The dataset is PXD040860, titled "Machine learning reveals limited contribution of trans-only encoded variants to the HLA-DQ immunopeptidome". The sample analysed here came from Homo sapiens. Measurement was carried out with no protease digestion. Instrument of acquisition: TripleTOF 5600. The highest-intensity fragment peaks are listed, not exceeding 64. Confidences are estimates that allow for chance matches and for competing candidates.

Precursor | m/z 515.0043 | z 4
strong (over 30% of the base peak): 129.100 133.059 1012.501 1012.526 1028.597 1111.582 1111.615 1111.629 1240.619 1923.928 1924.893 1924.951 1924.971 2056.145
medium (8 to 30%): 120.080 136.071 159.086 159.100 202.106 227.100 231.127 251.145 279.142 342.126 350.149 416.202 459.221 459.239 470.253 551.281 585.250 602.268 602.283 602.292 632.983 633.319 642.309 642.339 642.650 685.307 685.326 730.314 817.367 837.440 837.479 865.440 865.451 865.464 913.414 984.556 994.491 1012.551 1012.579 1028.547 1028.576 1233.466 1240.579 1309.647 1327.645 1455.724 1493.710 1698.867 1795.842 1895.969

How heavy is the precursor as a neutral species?
The calculation (m/z − 1.00728) × 4 returns 2055.988 Da.

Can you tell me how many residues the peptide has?
Length: 16 residues.

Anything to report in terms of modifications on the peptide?
No modification to report.

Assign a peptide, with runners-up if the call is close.
KHLHYWFVESQKDPEN
Probability correct: 0.99

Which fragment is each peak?
133.059 y1 | 1111.582 b8 | 1240.619 b9 | 1924.951 b15 | 1012.526 b7 | 865.451 b6 | 642.650 b15+++ isotope | 994.491 b7-H2O | 1327.645 b10 | 120.080 imm F | 459.221 SQKD internal | 602.283 y5 | 1698.867 b13 | 342.126 y3-NH3 | 1309.647 b10-H2O | 642.309 b15+++ | 1455.724 b11 | 585.250 y5-NH3 | 730.314 y6 | 837.440 a6 | 817.367 y7 | 1795.842 b14